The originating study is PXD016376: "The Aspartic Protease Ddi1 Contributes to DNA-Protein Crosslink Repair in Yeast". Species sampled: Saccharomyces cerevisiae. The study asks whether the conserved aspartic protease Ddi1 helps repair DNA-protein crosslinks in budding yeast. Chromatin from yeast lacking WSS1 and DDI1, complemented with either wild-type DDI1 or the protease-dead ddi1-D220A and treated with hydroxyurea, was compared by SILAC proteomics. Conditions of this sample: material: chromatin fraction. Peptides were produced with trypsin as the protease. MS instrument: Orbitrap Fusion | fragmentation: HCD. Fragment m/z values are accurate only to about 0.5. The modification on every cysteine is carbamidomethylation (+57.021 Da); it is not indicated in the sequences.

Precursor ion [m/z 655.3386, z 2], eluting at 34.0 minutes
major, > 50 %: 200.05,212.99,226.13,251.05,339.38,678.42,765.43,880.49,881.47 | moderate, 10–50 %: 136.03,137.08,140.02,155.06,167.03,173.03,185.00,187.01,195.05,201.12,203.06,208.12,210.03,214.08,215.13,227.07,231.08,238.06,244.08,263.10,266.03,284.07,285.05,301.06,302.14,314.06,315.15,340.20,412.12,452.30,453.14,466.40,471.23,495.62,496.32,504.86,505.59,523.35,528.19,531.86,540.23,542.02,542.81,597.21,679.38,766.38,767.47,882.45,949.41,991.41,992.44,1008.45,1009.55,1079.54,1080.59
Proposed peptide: ETAQDSPELLAK[Label:13C(6)15N(2)]
Assignment confidence: 0.99
Elemental formula: C49[13C]6H92N12[15N]2O22
Precursor error: -2.0 ppm
Share of listed intensity explained: 43%
Bonds covered: 8 of 11
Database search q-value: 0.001
Species: Saccharomyces cerevisiae
Precursor neutral mass: 1308.663 Da
Identified fragments:
m/z 880.49: y8
m/z 678.42: y6
m/z 212.99: b2-18
m/z 226.13: y2
m/z 765.43: y7
m/z 679.38: y6 M+1
m/z 766.38: y7 M+1
m/z 1079.54: y10
m/z 155.06: y1
m/z 231.08: b2
m/z 203.06: a2
m/z 284.07: b3-18
m/z 1008.45: y9
m/z 137.08: y1-18
m/z 452.30: y4
m/z 412.12: b4-18
m/z 540.23: y10(2+)
m/z 208.12: y2-18
m/z 504.86: y9(2+)
m/z 302.14: b3
m/z 528.19: b5-17